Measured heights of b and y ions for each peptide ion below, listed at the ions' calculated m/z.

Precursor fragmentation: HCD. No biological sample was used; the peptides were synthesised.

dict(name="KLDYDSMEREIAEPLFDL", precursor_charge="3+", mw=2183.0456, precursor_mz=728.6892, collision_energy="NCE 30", peak_mz=[132.1019, 242.1863, 247.1288, 357.2133, 394.1973, 520.2766, 604.3341, 634.2848, 635.3035, 690.8268, 726.3454, 790.8667, 804.4138, 839.3931, 895.9351, 969.4693, 1026.9828], RelativeIntensity=[260, 30, 450, 50, 120, 20, 120, 60, 50, 100, 200, 1000, 10, 300, 610, 170, 190], ion=["y1", "b2", "y2", "b3", "y3", "b4", "y5", "b10 2+", "b5", "b11 2+", "b12 2+", "b13 2+", "y7", "b14 2+", "b15 2+", "b16 2+", "b17 2+"])

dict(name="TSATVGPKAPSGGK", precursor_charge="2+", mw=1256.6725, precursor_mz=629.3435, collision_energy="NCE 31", peak_mz=[147.1128, 189.0870, 204.1343, 260.1241, 261.1557, 348.1878, 361.1718, 399.7271, 445.2405, 449.2613, 460.2402, 499.7851, 516.2776, 535.3036, 578.8196, 741.4254, 742.4094, 798.4468, 813.4465, 897.5153, 998.5629, 1054.5527, 1069.6000], RelativeIntensity=[90, 90, 90, 80, 60, 40, 170, 60, 360, 130, 50, 310, 110, 390, 200, 310, 100, 1000, 120, 300, 140, 40, 80], ion=["y1", "b2", "y2", "b3", "y3", "y4", "b4", "y9 2+", "y5", "y10 2+", "b5", "y11 2+", "y6", "y12 2+", "y13 2+", "y8", "b8", "y9", "b9", "y10", "y11", "b12", "y12"])

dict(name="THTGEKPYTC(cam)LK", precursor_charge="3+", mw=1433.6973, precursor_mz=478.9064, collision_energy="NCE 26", peak_mz=[147.1128, 239.1139, 340.1616, 376.1903, 391.1993, 397.1830, 420.2275, 455.2468, 521.2752, 526.2256, 548.2788, 588.2611, 598.8026, 644.8032, 654.3206, 667.3321, 684.3385, 781.3913, 909.4863], RelativeIntensity=[100, 560, 90, 20, 550, 20, 40, 60, 150, 140, 140, 40, 1000, 60, 120, 130, 170, 490, 10], ion=["y1", "b2", "b3", "b7 2+", "y6 2+", "b4", "y3", "y7 2+", "y4", "b5", "y9 2+", "b10 2+", "y10 2+", "b11 2+", "b6", "y11 2+", "y5", "y6", "y7"])

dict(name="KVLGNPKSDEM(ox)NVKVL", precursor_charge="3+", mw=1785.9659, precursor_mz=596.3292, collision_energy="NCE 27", peak_mz=[132.1019, 228.1707, 231.1703, 341.2547, 359.2653, 470.2665, 512.3191, 608.3055, 638.3343, 665.3270, 714.8612, 723.8665, 778.9087, 780.4085, 828.4429, 829.9427, 1050.5135], RelativeIntensity=[67, 267, 467, 133, 267, 67, 133, 67, 133, 333, 1000, 267, 400, 933, 67, 467, 67], ion=["y1", "b2", "y2", "b3", "y3", "b9 2+", "b5", "b11 2+", "y11 2+", "b12 2+", "b13 2+", "y13 2+", "b14 2+", "y14 2+", "b15 2+", "y15 2+", "y9"])

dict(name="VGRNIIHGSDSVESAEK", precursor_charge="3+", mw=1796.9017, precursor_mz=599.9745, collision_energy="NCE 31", peak_mz=[147.1128, 327.2083, 395.7378, 424.2485, 434.2245, 467.7645, 525.2780, 540.3253, 563.2672, 568.7940, 573.2571, 618.3282, 653.4093, 682.8495, 726.3655, 761.8840, 826.4053, 864.3945, 951.4266, 1008.4480], RelativeIntensity=[778, 111, 667, 333, 333, 111, 333, 333, 222, 333, 556, 111, 1000, 222, 333, 222, 444, 111, 111, 778], ion=["y1", "b6 2+", "b7 2+", "b8 2+", "y4", "b9 2+", "b10 2+", "b5", "y5", "b11 2+", "y11 2+", "b12 2+", "b6", "b13 2+", "b14 2+", "b15 2+", "b16 2+", "y8", "y9", "y10"])

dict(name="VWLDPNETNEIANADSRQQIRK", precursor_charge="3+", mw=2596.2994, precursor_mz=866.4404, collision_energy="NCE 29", peak_mz=[286.1550, 399.2391, 458.2778, 514.2660, 643.8499, 700.3918, 764.9131, 821.9346, 872.4584, 915.5483, 936.9797, 994.0012, 1042.5276, 1091.5116, 1100.0410, 1156.5831], RelativeIntensity=[390, 40, 30, 50, 20, 30, 20, 30, 80, 50, 40, 60, 1000, 30, 340, 400], ion=["b2", "b3", "y7 2+", "b4", "y11 2+", "y12 2+", "y13 2+", "y14 2+", "y15 2+", "y7", "y16 2+", "y17 2+", "y18 2+", "b19 2+", "y19 2+", "y20 2+"])

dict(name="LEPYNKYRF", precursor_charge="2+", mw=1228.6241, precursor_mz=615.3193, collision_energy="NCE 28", peak_mz=[166.0863, 243.1339, 445.7296, 485.2507, 494.2560, 532.7798, 558.7773, 613.3456, 727.3886, 890.4519, 987.5047], RelativeIntensity=[20, 110, 20, 30, 1000, 10, 30, 20, 60, 30, 230], ion=["y1", "b2", "y6 2+", "y3", "y7 2+", "b8 2+", "y8 2+", "y4", "y5", "y6", "y7"])

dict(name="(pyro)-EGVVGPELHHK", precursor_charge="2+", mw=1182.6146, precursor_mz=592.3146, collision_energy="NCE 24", peak_mz=[147.1128, 268.1292, 284.1717, 367.1976, 380.7086, 409.2194, 421.2306, 424.2191, 458.7536, 508.2878, 519.2618, 521.2719, 534.3147, 650.3144, 663.3573, 760.4100, 763.3985, 817.4315, 900.4574, 916.4999, 1037.5164], RelativeIntensity=[140, 50, 250, 270, 150, 980, 150, 260, 630, 40, 20, 20, 110, 70, 20, 520, 20, 1000, 220, 60, 160], ion=["y1", "b3", "y2", "b4", "y6 2+", "y7 2+", "y3", "b5", "y8 2+", "y9 2+", "b10 2+", "b6", "y4", "b7", "y5", "y6", "b8", "y7", "b9", "y8", "b10"])